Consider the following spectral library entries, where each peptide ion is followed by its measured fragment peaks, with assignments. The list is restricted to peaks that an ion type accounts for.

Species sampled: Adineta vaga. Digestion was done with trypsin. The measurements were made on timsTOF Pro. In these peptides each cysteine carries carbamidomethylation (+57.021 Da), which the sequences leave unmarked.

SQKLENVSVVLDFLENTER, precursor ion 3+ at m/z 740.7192
434.732/16 b8-H2O^2
443.740/9 b8^2
484.265/18 b9-H2O^2
493.271/25 b9^2
519.255/28 y4
542.806/66 b10^2
586.320/14 b5
648.294/100 y5
700.357/11 b6
761.380/62 y6
799.429/26 b7
868.450/18 b8-H2O
886.464/39 b8
908.451/35 y7
967.521/10 b9-H2O
985.527/41 b9
1006.450/29 y8-NH3
1023.477/74 y8
1084.600/12 b10
1136.557/38 y9
1235.636/11 y10
1312.705/10 b12
Estimated probability: 99%

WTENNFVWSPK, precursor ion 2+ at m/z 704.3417
244.166/35 y2
260.139/13 a2
270.125/13 b2-H2O
331.198/68 y3
399.164/11 b3-H2O
499.267/9 y4-H2O
517.278/100 y4
531.225/9 b4
616.346/56 y5
628.240/21 b5-NH3
695.331/9 p-H2O^2
695.829/25 p-NH3^2
763.416/50 y6
775.303/37 b6-NH3
874.371/16 b7-NH3
877.458/34 y7
974.473/10 y8-NH3
991.501/40 y8
1120.540/71 y9
1221.588/52 y10
Estimated probability: 99%